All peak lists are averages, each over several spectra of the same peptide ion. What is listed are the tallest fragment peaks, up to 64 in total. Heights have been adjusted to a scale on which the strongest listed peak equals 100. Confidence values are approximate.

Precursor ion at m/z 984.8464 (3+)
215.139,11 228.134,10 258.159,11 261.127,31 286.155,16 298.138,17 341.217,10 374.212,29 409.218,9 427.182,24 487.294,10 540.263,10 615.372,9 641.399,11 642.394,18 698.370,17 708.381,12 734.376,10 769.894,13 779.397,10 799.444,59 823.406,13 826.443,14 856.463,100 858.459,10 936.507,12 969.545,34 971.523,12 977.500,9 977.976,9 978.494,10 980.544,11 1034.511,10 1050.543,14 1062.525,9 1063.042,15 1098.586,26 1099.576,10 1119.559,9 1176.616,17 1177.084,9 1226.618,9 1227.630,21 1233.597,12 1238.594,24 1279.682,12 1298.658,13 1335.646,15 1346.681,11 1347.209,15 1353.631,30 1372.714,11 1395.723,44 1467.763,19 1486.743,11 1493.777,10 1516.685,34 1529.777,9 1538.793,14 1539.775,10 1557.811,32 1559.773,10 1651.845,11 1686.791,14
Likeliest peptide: LM[+15.9949]IIDWVRDTINAPAEELGPSQLAQR [firm, 99%]
Modifications: oxidation on M2
Formula: C129H210N36O41S
Calculated monoisotopic mass: 2951.5175 Da
Protein's organism: Escherichia coli
Fragment ions:
215.139  int. TI
228.134  int. IN
261.127  b2
286.155  y2-17
298.138  int. PAE
374.212  b3
427.182  int. PAEE
487.294  b4
540.263  int. PAEEL
615.372  y5
698.370  y13^2+
779.397  b13^2+
799.444  y7
856.463  y8
969.545  y9
1098.586  y10
1099.576  y10 13C
1227.630  y11
1233.597  b22^2+
1298.658  y12
1346.681  y24^2+
1372.714  b11
1395.723  y13
1486.743  b12
1539.775  b13-18
1557.811  b13

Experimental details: Sample: Escherichia coli. MS2 fragmentation method: HCD.